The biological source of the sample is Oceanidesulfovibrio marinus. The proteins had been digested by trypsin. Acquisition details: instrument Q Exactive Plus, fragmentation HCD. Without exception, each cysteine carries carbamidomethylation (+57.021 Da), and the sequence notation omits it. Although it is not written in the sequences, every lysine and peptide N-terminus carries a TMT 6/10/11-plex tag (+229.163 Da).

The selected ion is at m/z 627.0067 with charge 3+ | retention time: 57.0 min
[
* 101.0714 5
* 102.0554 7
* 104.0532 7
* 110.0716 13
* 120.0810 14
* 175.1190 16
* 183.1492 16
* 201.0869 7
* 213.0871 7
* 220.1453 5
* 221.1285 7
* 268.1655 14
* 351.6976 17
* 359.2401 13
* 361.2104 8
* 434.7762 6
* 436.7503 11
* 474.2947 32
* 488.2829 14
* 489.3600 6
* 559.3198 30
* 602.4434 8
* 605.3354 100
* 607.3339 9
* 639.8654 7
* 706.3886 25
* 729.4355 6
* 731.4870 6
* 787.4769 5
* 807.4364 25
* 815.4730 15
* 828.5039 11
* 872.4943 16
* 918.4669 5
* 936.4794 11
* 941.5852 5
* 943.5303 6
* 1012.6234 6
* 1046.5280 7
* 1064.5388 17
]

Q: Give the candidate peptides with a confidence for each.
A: MLMPIGAETFAEALR
Assignment confidence: 99%

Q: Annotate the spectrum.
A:
y1 175.12
y3 359.24
y4 488.28
y5 559.32
y6 706.39
y7 807.44
y8 936.48
y10 1064.54
b1 361.21
b2 474.29
b3 605.34
b5 815.47
b6 872.49
b7 943.53
y8-H2O 918.47
y10-H2O 1046.53
a5 787.48
internal-AE 201.09
internal-PIG 268.17
Imm-E 102.06
Imm-M 104.05
Imm-F 120.08